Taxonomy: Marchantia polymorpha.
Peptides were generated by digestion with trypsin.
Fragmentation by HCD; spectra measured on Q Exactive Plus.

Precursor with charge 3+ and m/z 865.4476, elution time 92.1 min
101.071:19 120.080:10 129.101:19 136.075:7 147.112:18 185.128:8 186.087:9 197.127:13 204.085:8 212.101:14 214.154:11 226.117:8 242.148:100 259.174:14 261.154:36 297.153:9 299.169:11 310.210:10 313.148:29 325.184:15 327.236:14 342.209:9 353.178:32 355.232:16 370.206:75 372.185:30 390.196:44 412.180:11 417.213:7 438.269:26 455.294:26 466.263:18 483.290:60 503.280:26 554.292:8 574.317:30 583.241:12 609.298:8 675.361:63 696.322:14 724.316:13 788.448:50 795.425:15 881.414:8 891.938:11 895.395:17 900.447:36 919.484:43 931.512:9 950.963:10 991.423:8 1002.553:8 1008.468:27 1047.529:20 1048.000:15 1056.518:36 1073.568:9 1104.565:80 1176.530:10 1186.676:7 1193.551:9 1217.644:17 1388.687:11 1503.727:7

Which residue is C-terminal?
Lysine (K)

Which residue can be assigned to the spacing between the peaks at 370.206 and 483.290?
Measured gap 113.084 versus residue mass 113.084: a match to leucine or isoleucine (L/I).

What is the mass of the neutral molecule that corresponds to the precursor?
Result 2593.321 Da; calc: (m/z − 1.00728) × 3.

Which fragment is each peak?
147.11 (y1+ +K), 261.15 (y2+ +N), 390.20 (y3+ +E), 503.28 (y4+ +I), 574.32 (y5+ +A), 675.36 (y6+ +T), 788.45 (y7+ +I), 919.48 (y8+ +M), 1047.53 (y9+ +Q), 1104.57 (y10+ +G), 1217.64 (y11+ +L), 1503.73 (y14+ +DGN), 900.45 (y17++ +PAQ), 950.96 (y18++ +T), 1056.52 (y20++ +PN), 242.15 (b3+ +GAI), 370.21 (b4+ +Q), 483.29 (b5+ +L), 795.43 (b8+ +PNT), 129.10 (y1-H2O+), 372.19 (y3-H2O+), 891.94 (y17-NH3++), 1048.00 (y20-NH3++), 353.18 (b4-NH3+), 466.26 (b5-NH3+), 1073.57 (b11-H2O+), 101.07 (a2+), 214.15 (a3+), 342.21 (a4+), 455.29 (a5+), 185.13 (int AI), 186.09 (int GQ), 212.10 (int PN), 297.15 (int PAQ), 299.17 (int LGQ), 313.15 (int PNT), 325.18 (int LPN), 355.23 (int IQL), 412.18 (int PAQD), 417.21 (int MITA), 583.24 (int PAQDGN), 609.30 (int PNTPAQ)

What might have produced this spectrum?
  GAIQLPNTPAQDGNLGQMITAIENK | near certain

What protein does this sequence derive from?
AB hydrolase-1 domain-containing protein (AXG93_2818s1040, A0A176VXD8), residues 86 to 110.

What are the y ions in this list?
y1, y2, y3, y4, y5, y6, y7, y8, y9, y10, y11, y14, y17, y18 and y20.

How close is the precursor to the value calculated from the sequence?
With a calculated m/z of 865.4463, the error comes to +1.5 ppm.

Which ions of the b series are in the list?
b3, b4, b5 and b8.